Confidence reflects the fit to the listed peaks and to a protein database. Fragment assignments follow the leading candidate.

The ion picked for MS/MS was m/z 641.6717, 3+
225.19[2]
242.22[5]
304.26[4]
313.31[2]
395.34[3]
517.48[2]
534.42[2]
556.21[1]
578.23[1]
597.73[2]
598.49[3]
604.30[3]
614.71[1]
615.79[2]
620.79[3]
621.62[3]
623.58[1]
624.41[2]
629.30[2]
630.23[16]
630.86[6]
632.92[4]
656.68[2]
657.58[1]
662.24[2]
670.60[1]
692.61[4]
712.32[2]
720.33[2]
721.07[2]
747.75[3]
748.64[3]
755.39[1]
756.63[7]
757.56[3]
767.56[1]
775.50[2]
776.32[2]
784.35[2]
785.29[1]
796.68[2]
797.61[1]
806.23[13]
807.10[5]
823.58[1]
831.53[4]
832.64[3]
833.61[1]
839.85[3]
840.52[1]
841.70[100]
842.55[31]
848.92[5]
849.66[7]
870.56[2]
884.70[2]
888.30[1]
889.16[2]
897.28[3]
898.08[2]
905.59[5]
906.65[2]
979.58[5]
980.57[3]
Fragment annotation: y12²⁺ (692.61) | y13²⁺ (756.63) | y14²⁺ (806.23) | y15²⁺ (841.70) | y16²⁺ (905.59) | b3 (313.31)
Putative peptide: LQAVQAAVDHQLEEMIK
Certainty: near certain
Modifications: none
Precursor mass error: +0.1 ppm
Matched intensity: 42%
Cleavages seen: 5 of 16
Measured neutral mass: 1921.993 Da

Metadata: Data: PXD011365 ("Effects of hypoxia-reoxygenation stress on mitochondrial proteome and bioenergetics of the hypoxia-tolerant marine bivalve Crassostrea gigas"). The sample was taken from Magallana gigas. Sample details: material: gill mitochondria; extract: phosphoprotein-enriched mitochondrial proteins. Proteins were subjected to digestion with trypsin. Low-resolution MS/MS; allow 0.5 m/z on fragment masses.